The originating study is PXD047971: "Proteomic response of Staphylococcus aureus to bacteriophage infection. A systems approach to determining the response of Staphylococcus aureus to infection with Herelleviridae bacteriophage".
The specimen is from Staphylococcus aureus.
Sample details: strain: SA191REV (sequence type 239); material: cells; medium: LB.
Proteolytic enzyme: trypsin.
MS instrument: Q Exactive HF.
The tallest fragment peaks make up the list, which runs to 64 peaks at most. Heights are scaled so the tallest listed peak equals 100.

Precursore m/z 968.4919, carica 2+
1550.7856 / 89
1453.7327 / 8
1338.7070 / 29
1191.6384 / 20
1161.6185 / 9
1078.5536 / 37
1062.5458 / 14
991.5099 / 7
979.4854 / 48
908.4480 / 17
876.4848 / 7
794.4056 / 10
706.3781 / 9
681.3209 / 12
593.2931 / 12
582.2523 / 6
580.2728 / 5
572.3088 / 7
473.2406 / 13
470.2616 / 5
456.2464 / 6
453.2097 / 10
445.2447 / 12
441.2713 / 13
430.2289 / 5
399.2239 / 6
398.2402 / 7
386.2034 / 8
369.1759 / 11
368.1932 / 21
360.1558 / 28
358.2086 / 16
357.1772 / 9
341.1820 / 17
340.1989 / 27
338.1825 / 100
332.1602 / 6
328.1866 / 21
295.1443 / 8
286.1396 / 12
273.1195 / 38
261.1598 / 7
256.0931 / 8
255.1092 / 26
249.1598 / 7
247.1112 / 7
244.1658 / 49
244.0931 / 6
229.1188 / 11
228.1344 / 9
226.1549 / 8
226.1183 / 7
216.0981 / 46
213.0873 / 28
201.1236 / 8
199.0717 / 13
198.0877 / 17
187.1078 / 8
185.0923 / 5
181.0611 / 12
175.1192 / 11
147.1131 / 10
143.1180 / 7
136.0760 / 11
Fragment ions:
175.12 y1
338.18 y2
453.21 y3
582.25 y4
681.32 y5
794.41 y6
908.45 y7
979.49 y8
1078.55 y9
1191.64 y10
1338.71 y11
1453.73 y12
1550.79 y13
216.10 b2
273.12 b3
386.20 b4
198.09 b2-H2O
199.07 b2-NH3
255.11 b3-H2O
256.09 b3-NH3
368.19 b4-H2O
369.18 b4-NH3
580.27 b6-H2O
358.21 a4
185.09 internal PD-CO
201.12 internal VE-CO
213.09 internal PD
228.13 internal NL
229.12 internal VE
261.16 internal FL
360.16 internal PDF
398.24 internal LVAN
456.25 internal NLVE
473.24 internal LPDF
572.31 internal PDFLV
136.08 Imm-Y
Match: QSGLPDFLVANLVEDYR
Assignment confidence: 0.99
Precursor error: -2.3 ppm
Share of listed intensity explained: 70%
Source protein: ATP-dependent DNA helicase RecG (recG, P64324)
Species: Staphylococcus aureus
Likely co-fragmented peptide: GVSVEAELGTVGGQEDDVVADGIIYADPK/3 at m/z 968.48, with y1 147.11, y2 244.17, y4 430.23, y5 593.29, y6 706.38, y8 876.48, y9 991.51, y10 1062.55, y11 1161.62